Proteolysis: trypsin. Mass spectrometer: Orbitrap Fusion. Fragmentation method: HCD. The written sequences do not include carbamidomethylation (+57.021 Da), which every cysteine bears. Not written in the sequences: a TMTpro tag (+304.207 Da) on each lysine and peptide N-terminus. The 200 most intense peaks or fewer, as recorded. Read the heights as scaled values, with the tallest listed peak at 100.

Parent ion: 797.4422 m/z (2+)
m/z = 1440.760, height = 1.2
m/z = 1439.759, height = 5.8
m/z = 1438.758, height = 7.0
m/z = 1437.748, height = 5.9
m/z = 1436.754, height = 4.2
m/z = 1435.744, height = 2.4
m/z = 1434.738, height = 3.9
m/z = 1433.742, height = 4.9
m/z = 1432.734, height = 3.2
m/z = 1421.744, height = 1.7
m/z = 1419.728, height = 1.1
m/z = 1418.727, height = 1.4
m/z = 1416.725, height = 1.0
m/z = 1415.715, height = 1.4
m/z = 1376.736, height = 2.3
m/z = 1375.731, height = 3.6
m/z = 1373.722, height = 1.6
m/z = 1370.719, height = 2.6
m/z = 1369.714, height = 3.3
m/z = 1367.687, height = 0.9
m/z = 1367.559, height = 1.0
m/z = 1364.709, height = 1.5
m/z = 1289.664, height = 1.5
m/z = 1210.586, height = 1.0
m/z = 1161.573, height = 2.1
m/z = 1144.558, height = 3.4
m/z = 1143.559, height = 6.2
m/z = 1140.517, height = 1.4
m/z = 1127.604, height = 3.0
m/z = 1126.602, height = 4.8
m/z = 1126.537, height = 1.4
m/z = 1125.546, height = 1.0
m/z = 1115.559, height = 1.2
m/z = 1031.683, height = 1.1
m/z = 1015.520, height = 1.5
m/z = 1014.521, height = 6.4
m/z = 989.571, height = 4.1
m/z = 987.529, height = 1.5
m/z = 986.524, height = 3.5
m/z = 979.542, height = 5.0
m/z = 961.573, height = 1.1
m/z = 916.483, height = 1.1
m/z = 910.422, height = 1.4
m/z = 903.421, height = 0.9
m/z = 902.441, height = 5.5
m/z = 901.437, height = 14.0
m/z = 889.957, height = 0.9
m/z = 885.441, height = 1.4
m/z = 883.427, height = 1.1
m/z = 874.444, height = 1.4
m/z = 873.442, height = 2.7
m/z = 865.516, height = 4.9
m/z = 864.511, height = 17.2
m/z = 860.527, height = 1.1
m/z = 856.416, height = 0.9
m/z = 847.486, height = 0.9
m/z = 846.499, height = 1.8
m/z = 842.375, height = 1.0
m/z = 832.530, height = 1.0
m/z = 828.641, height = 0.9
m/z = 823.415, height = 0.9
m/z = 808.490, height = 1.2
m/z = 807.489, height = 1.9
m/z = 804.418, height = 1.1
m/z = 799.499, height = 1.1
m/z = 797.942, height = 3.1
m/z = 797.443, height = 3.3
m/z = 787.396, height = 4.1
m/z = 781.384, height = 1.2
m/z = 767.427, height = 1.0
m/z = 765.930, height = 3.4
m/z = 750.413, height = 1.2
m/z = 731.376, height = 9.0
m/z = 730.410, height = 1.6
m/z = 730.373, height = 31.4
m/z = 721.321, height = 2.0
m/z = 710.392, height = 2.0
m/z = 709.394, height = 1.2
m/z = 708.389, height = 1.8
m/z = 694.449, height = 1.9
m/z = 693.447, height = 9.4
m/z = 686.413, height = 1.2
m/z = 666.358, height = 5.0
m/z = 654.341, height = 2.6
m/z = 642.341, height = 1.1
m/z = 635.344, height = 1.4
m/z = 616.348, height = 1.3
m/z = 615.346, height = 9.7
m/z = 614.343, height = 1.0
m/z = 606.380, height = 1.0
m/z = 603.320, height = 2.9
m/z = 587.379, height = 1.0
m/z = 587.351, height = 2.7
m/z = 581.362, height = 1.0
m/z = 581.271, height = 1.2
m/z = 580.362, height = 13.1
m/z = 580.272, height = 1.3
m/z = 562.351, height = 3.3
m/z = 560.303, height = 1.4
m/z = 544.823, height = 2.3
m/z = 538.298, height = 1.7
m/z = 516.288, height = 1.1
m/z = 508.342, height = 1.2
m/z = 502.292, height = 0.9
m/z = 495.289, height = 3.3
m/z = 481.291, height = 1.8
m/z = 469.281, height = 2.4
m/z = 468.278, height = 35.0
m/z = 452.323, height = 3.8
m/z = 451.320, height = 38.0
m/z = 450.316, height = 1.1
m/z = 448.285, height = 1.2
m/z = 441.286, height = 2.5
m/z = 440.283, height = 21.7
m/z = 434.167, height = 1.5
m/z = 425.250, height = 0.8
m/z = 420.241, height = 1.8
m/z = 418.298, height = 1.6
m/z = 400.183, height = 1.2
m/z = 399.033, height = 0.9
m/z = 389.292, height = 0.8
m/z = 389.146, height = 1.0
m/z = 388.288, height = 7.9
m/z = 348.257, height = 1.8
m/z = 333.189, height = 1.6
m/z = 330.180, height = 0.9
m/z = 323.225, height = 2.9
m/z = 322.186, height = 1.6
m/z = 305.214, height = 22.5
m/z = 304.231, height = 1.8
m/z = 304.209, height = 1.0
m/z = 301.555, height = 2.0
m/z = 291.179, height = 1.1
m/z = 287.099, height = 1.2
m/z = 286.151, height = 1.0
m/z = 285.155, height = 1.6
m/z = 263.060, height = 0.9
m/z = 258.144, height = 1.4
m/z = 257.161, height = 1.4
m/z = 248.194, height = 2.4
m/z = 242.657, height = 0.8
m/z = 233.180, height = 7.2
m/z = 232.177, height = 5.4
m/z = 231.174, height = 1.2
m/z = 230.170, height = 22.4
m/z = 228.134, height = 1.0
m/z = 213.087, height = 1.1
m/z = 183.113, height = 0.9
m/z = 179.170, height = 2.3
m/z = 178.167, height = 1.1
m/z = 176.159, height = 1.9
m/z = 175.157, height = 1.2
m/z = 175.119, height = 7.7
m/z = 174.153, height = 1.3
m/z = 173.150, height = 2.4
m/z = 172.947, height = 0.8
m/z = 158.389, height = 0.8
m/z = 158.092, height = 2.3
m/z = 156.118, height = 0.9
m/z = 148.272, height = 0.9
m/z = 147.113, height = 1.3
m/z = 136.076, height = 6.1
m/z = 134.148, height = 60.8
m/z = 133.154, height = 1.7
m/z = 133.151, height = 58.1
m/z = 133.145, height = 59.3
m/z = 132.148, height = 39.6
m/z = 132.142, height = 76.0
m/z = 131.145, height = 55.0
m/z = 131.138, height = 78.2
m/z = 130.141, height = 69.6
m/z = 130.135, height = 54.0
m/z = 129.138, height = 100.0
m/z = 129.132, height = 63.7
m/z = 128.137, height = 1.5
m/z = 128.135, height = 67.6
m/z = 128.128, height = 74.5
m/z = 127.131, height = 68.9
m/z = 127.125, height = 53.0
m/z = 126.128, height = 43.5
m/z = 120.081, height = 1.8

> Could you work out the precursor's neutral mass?
Taking the proton mass 1.00728 off the m/z and then multiplying by 2 gives 1592.870 Da.

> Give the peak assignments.
120.081 (immonium F), 126.128 (tag reporter), 127.125 (tag reporter), 127.131 (tag reporter), 128.128 (tag reporter), 128.135 (tag reporter), 128.137 (tag reporter), 129.132 (tag reporter), 129.138 (tag reporter), 130.135 (tag reporter), 130.141 (tag reporter), 131.138 (tag reporter), 131.145 (tag reporter), 132.142 (tag reporter), 132.148 (tag reporter), 133.145 (tag reporter), 133.151 (tag reporter), 133.154 (tag reporter), 134.148 (tag reporter), 136.076 (immonium Y), 228.134 (NL internal), 285.155 (GNL internal), 287.099 (DGN internal), 305.214 (tag ion), 400.183 (DGNL internal), 434.167 (FDGN internal), 440.283 (a1), 441.286 (a1 isotope), 451.320 (y1), 452.323 (y1 isotope), 468.278 (b1), 469.281 (b1 isotope), 562.351 (y2-18), 580.362 (y2), 581.362 (y2 isotope), 587.351 (a2), 615.346 (b2), 616.348 (b2 isotope), 693.447 (y3), 694.449 (y3 isotope), 730.373 (b3), 731.376 (b3 isotope), 787.396 (b4), 797.443 (precursor^2), 797.942 (precursor^2 isotope), 807.489 (y4), 808.490 (y4 isotope), 846.499 (y5-18), 847.486 (y5-17), 864.511 (y5), 865.516 (y5 isotope), 873.442 (a5), 874.444 (a5 isotope), 883.427 (b5-18), 901.437 (b5), 902.441 (b5 isotope), 979.542 (y6), 986.524 (a6), 987.529 (a6 isotope), 1014.521 (b6), 1015.520 (b6 isotope), 1125.546 (b7-18), 1126.537 (b7-17), 1126.602 (y7), 1127.604 (y7 isotope), 1143.559 (b7), 1144.558 (b7 isotope)

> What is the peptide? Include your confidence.
YFDGNLEK
Match probability: 0.99